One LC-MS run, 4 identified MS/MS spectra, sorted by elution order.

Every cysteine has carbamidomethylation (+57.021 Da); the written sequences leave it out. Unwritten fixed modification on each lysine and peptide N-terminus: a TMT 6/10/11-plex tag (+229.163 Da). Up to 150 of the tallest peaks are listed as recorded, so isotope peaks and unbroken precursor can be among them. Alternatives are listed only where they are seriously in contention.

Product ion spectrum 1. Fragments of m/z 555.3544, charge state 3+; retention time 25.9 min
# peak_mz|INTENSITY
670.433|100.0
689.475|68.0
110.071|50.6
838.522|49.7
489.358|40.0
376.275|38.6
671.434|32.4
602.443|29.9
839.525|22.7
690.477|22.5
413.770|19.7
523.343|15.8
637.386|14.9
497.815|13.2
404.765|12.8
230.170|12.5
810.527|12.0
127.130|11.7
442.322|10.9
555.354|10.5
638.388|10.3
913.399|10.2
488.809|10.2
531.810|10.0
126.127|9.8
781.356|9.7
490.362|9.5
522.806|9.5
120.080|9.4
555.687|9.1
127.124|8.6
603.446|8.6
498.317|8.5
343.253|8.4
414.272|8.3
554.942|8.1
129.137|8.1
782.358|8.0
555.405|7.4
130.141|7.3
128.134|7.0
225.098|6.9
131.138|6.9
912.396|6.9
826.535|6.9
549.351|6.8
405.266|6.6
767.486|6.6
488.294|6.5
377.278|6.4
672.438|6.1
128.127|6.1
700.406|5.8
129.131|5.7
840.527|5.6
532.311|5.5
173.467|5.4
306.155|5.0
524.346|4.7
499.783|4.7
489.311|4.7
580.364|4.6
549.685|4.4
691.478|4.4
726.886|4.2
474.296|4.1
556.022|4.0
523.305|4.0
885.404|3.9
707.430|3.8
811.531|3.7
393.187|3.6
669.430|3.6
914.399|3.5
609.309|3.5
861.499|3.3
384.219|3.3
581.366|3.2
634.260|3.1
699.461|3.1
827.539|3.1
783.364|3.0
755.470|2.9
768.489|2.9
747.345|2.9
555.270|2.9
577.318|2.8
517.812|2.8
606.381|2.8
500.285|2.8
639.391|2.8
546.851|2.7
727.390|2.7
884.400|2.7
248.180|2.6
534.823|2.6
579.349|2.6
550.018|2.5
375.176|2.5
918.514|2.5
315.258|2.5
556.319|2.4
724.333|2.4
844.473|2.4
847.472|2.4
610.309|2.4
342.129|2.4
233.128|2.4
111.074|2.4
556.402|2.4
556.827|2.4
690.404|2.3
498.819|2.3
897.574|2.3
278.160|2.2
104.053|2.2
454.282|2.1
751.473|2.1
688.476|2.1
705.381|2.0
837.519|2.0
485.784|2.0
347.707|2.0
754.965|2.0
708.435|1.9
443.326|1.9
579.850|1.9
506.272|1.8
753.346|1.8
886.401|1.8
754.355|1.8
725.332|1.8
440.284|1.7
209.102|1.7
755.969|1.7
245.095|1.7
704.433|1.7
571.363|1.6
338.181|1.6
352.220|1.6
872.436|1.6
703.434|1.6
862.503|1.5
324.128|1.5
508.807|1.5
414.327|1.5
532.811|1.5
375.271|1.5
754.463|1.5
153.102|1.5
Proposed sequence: LVLDPAHSILK
Posterior probability: 99%
Annotation:
immonium H: 110.071
immonium H isotope: 111.074
reporter: 126.127
reporter: 127.124
reporter: 127.130
reporter: 128.127
reporter: 128.134
reporter: 129.131
reporter: 129.137
reporter: 130.141
reporter: 131.138
AH internal: 209.102
HS internal: 225.098
intact tag: 230.170
PAH internal: 306.155
a1: 315.258
HSI internal: 338.181
b1: 343.253
y1: 376.275
y1 isotope: 377.278
PAHS internal: 393.187
y5-H2O 2+: 404.765
y5-H2O 2+ isotope: 405.266
y5 2+: 413.770
y5 2+ isotope: 414.272
a2: 414.327
y6-H2O 2+: 440.284
b2: 442.322
b2 isotope: 443.326
b7 2+: 488.294
y7-H2O 2+: 488.809
y7-H2O 2+ isotope: 489.311
y2: 489.358
y2 isotope: 490.362
y7 2+: 497.815
y7 2+ isotope: 498.317
y7 2+ 2nd isotope: 498.819
PAHSI internal: 506.272
b8-H2O 2+: 522.806
b8-H2O 2+ isotope: 523.305
b8 2+: 531.810
b8 2+ isotope: 532.311
b8 2+ 2nd isotope: 532.811
p-H2O 3+: 549.351
p-H2O 3+ isotope: 549.685
p-H2O 3+ 2nd isotope: 550.018
p 3+: 555.354
p 3+ isotope: 555.687
p 3+ 2nd isotope: 556.022
b9-H2O 2+: 579.349
b9-H2O 2+ isotope: 579.850
y3: 602.443
y3 isotope: 603.446
b4: 670.433
b4 isotope: 671.434
b4 2nd isotope: 672.438
y4: 689.475
y4 isotope: 690.477
y4 2nd isotope: 691.478
b5: 767.486
b5 isotope: 768.489
a6: 810.527
a6 isotope: 811.531
y5: 826.535
y5 isotope: 827.539
b6: 838.522
b6 isotope: 839.525
b6 2nd isotope: 840.527
y6: 897.574

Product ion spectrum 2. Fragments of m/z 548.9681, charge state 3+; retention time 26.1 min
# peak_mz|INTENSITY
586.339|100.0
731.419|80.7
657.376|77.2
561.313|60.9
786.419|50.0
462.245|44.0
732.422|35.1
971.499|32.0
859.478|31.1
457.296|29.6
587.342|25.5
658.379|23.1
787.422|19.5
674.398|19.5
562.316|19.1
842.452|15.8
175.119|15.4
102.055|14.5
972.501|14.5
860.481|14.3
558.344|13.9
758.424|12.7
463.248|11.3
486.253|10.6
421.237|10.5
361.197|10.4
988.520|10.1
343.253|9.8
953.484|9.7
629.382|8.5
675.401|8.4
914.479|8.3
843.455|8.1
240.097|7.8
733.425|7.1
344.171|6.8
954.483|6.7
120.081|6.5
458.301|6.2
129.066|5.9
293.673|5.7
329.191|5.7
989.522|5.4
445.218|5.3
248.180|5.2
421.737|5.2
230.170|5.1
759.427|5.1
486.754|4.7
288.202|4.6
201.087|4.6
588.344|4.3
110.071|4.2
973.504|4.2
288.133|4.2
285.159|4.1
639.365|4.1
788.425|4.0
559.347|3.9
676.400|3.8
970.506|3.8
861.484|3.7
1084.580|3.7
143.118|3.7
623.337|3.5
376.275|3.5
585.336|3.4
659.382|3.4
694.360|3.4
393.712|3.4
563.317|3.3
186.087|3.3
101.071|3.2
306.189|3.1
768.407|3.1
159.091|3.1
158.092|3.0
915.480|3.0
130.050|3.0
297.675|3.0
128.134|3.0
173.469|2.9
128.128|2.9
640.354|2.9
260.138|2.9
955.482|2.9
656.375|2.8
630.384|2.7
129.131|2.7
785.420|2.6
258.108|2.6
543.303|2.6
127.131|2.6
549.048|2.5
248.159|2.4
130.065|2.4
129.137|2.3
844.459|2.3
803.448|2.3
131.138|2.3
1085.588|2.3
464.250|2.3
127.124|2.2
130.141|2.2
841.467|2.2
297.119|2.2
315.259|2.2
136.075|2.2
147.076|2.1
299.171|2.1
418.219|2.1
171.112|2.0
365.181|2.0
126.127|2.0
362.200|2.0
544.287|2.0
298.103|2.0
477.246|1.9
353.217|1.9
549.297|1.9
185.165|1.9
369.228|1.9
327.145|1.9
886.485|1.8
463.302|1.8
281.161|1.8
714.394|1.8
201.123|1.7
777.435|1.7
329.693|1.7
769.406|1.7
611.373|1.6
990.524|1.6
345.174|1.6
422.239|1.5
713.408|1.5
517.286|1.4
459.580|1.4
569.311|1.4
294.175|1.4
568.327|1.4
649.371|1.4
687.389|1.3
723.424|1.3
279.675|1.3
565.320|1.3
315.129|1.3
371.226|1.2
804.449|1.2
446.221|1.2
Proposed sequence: LNEAEQGLVTWR
Posterior probability: 99%
Annotation:
immonium Q: 101.071
immonium E: 102.055
reporter: 126.127
reporter: 127.124
reporter: 127.131
reporter: 128.128
reporter: 128.134
reporter: 129.131
reporter: 129.137
reporter: 130.141
reporter: 131.138
GL-CO internal: 143.118
y1-NH3: 158.092
immonium W: 159.091
GL internal: 171.112
y1: 175.119
QG internal: 186.087
EA internal: 201.087
VT internal: 201.123
intact tag: 230.170
EQ-H2O internal: 240.097
EQ internal: 258.108
TW-CO internal: 260.138
y4 2+: 281.161
TW internal: 288.133
NEA-H2O internal: 297.119
QGL internal: 299.171
NEA internal: 315.129
a1: 315.259
y5-NH3 2+: 329.191
y5-NH3 2+ isotope: 329.693
b1: 343.253
y2-NH3: 344.171
y2-NH3 isotope: 345.174
y2: 361.197
y2 isotope: 362.200
GLVT internal: 371.226
y7-H2O 2+: 421.237
y7-H2O 2+ isotope: 421.737
y7-H2O 2+ 2nd isotope: 422.239
y3-NH3: 445.218
y3-NH3 isotope: 446.221
b2: 457.296
b2 isotope: 458.301
y3: 462.245
y3 isotope: 463.248
y3 2nd isotope: 464.250
y8-NH3 2+: 486.253
y8-NH3 2+ isotope: 486.754
y4-H2O: 543.303
y4-NH3: 544.287
a3: 558.344
a3 isotope: 559.347
y4: 561.313
y4 isotope: 562.316
y4 2nd isotope: 563.317
b3-H2O: 568.327
b3-NH3: 569.311
b3: 586.339
b3 isotope: 587.342
b3 2nd isotope: 588.344
a4: 629.382
a4 isotope: 630.384
b4-H2O: 639.365
b4-NH3: 640.354
b4: 657.376
b4 isotope: 658.379
b4 2nd isotope: 659.382
y5: 674.398
y5 isotope: 675.401
y5 2nd isotope: 676.400
y6-H2O: 713.408
y6-NH3: 714.394
y6: 731.419
y6 isotope: 732.422
y6 2nd isotope: 733.425
a5: 758.424
a5 isotope: 759.427
b5-H2O: 768.407
b5-H2O isotope: 769.406
b5: 786.419
b5 isotope: 787.422
b5 2nd isotope: 788.425
y7-H2O: 841.467
y7-NH3: 842.452
y7-NH3 isotope: 843.455
y7-NH3 2nd isotope: 844.459
y7: 859.478
y7 isotope: 860.481
y7 2nd isotope: 861.484
a6: 886.485
b6: 914.479
b6 isotope: 915.480
b7-H2O: 953.484
b7-H2O isotope: 954.483
b7-H2O 2nd isotope: 955.482
y8-H2O: 970.506
b7: 971.499
b7 isotope: 972.501
b7 2nd isotope: 973.504
y8: 988.520
y8 isotope: 989.522
y8 2nd isotope: 990.524
b8: 1084.580
b8 isotope: 1085.588

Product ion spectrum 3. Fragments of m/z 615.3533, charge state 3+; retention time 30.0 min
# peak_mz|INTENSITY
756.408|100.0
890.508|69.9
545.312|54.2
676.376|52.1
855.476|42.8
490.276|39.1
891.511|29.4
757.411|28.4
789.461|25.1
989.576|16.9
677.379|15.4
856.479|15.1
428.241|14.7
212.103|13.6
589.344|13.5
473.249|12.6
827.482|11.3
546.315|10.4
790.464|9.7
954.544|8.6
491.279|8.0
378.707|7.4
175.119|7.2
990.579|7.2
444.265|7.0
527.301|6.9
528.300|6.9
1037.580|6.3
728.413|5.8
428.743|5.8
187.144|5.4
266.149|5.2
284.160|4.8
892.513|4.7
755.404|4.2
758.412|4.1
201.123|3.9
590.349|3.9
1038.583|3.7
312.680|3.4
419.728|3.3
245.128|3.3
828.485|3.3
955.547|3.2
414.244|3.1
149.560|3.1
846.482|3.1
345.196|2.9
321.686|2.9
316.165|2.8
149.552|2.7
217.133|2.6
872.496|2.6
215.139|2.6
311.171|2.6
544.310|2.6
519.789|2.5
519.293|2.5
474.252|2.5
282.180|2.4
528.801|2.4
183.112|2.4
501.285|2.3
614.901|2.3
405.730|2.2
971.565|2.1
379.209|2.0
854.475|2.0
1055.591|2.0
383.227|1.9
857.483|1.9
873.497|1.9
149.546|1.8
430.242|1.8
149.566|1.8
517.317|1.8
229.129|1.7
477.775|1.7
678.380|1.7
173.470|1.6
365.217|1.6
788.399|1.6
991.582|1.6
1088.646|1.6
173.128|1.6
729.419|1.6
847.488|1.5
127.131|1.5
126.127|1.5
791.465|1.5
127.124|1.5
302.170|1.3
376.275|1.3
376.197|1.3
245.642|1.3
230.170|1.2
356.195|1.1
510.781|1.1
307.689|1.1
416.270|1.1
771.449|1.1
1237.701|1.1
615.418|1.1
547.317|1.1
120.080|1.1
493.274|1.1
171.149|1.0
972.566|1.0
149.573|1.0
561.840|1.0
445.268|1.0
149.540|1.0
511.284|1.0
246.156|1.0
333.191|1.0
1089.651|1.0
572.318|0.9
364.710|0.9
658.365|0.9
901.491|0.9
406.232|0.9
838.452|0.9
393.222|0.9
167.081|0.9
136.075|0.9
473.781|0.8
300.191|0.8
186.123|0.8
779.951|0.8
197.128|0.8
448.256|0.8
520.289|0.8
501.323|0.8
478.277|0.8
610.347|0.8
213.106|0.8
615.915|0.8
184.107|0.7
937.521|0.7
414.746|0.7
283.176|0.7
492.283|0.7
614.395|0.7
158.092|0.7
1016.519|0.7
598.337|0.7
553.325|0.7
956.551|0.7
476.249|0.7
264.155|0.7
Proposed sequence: DVTPNVVTLSVPFAR
Posterior probability: 99%
Annotation:
immonium F: 120.080
reporter: 126.127
reporter: 127.124
reporter: 127.131
y1-NH3: 158.092
VT-CO internal: 173.128
y1: 175.119
VT-H2O internal: 183.112
PN-CO internal: 184.107
TL-CO internal: 187.144
VP internal: 197.128
VT internal: 201.123
PN internal: 212.103
PN internal isotope: 213.106
TL internal: 215.139
PF-CO internal: 217.133
y2-NH3: 229.129
intact tag: 230.170
PF internal: 245.128
y4 2+: 245.642
y2: 246.156
SVP-H2O internal: 266.149
VVT-H2O internal: 282.180
SVP internal: 284.160
VVT internal: 300.191
TLS internal: 302.170
PNV internal: 311.171
PFA internal: 316.165
b1: 345.196
y3-NH3: 376.197
y3: 393.222
a2: 416.270
b2: 444.265
b2 isotope: 445.268
y4-NH3: 473.249
y4-NH3 isotope: 474.252
y4: 490.276
y4 isotope: 491.279
y4 2nd isotope: 492.283
PNVVT internal: 511.284
a3: 517.317
b3-H2O: 527.301
b3: 545.312
b3 isotope: 546.315
b3 2nd isotope: 547.317
y5-NH3: 572.318
y5: 589.344
y5 isotope: 590.349
y6-H2O: 658.365
y6: 676.376
y6 isotope: 677.379
y6 2nd isotope: 678.380
a5: 728.413
a5 isotope: 729.419
b5: 756.408
b5 isotope: 757.411
b5 2nd isotope: 758.412
y7-H2O: 771.449
y7: 789.461
y7 isotope: 790.464
y7 2nd isotope: 791.465
a6: 827.482
a6 isotope: 828.485
b6-NH3: 838.452
b6: 855.476
b6 isotope: 856.479
b6 2nd isotope: 857.483
y8-H2O: 872.496
y8-H2O isotope: 873.497
y8: 890.508
y8 isotope: 891.511
y8 2nd isotope: 892.513
b7-NH3: 937.521
b7: 954.544
b7 isotope: 955.547
b7 2nd isotope: 956.551
y9-H2O: 971.565
y9-H2O isotope: 972.566
y9: 989.576
y9 isotope: 990.579
y9 2nd isotope: 991.582
b8-H2O: 1037.580
b8-H2O isotope: 1038.583
b8: 1055.591
y10: 1088.646
y10 isotope: 1089.651
b10-H2O: 1237.701

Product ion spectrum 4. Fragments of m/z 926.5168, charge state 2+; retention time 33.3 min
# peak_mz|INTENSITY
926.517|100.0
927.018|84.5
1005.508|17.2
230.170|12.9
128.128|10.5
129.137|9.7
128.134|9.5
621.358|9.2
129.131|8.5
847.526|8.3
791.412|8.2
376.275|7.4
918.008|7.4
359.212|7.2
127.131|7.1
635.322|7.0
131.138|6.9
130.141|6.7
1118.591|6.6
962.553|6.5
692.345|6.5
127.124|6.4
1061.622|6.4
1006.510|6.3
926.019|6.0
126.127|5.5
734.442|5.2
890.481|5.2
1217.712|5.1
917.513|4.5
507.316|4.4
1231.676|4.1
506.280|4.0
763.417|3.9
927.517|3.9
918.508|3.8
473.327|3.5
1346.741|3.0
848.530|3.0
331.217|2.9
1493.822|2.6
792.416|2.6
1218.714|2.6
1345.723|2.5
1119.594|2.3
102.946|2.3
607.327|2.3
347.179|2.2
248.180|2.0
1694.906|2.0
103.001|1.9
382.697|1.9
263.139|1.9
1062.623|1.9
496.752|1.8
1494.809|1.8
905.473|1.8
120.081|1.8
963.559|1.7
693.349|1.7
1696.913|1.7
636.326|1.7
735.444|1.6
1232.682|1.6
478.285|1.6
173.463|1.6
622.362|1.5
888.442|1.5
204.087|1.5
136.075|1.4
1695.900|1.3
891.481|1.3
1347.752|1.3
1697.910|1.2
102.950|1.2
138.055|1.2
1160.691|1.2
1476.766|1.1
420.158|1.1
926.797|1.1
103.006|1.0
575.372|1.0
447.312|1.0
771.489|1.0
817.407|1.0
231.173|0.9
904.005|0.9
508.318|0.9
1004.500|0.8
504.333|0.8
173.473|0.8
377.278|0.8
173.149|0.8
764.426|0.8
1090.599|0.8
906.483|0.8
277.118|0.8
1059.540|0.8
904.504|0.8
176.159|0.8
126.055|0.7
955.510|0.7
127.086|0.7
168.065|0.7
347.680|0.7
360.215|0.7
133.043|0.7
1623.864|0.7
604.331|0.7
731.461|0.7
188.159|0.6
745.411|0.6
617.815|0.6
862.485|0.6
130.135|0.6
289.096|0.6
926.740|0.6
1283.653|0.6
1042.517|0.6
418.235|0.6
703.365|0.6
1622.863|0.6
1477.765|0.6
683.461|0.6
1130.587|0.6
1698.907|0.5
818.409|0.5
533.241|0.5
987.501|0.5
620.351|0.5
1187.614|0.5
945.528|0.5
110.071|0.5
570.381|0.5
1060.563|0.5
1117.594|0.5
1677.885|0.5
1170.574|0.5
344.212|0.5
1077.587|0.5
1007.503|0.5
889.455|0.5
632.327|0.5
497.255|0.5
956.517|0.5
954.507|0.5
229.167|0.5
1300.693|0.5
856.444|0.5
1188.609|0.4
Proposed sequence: EFEGVVDIINMK
Posterior probability: 99%
Annotation:
immonium F: 120.081
reporter: 126.127
reporter: 127.124
reporter: 127.131
reporter: 128.128
reporter: 128.134
reporter: 129.131
reporter: 129.137
reporter: 130.135
reporter: 130.141
reporter: 131.138
intact tag: 230.170
intact tag isotope: 231.173
FE internal: 277.118
a1: 331.217
b1: 359.212
b1 isotope: 360.215
y1: 376.275
y1 isotope: 377.278
a2: 478.285
b2: 506.280
y2: 507.316
y2 isotope: 508.318
y3-NH3: 604.331
a3: 607.327
y3: 621.358
y3 isotope: 622.362
b3: 635.322
b3 isotope: 636.326
b4: 692.345
b4 isotope: 693.349
y4: 734.442
y4 isotope: 735.444
a5: 763.417
a5 isotope: 764.426
b5: 791.412
b5 isotope: 792.416
y5: 847.526
y5 isotope: 848.530
a6: 862.485
b6: 890.481
b6 isotope: 891.481
p-H2O 2+: 917.513
p-NH3 2+: 918.008
p-NH3 2+ isotope: 918.508
p 2+: 926.517
p 2+ isotope: 927.018
p 2+ 2nd isotope: 927.517
y6-NH3: 945.528
y6: 962.553
y6 isotope: 963.559
b7-H2O: 987.501
b7: 1005.508
b7 isotope: 1006.510
y7: 1061.622
y7 isotope: 1062.623
a8: 1090.599
b8: 1118.591
b8 isotope: 1119.594
y8: 1160.691
y9: 1217.712
y9 isotope: 1218.714
b9: 1231.676
b9 isotope: 1232.682
b10: 1345.723
y10: 1346.741
y10 isotope: 1347.752
b11: 1476.766
b11 isotope: 1477.765
y11: 1493.822

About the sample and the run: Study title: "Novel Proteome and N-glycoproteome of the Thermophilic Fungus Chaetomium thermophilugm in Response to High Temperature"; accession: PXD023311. Sample source (organism): Thermochaetoides thermophila. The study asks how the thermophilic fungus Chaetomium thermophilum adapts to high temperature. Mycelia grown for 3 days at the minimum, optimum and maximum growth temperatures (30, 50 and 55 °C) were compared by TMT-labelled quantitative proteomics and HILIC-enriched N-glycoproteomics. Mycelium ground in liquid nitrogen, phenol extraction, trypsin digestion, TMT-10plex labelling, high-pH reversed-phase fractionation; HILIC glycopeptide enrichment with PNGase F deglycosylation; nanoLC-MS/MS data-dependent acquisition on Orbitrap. Sample conditions: strain: CGMCC 3.17990; material: mycelium; medium: CCM medium; time: 3 days growth; temperature: 30, 50 and 55 °C mixed in one TMT set; fraction: 1. The sample was digested using trypsin. Note that the data were acquired on Q Exactive Plus with HCD fragmentation.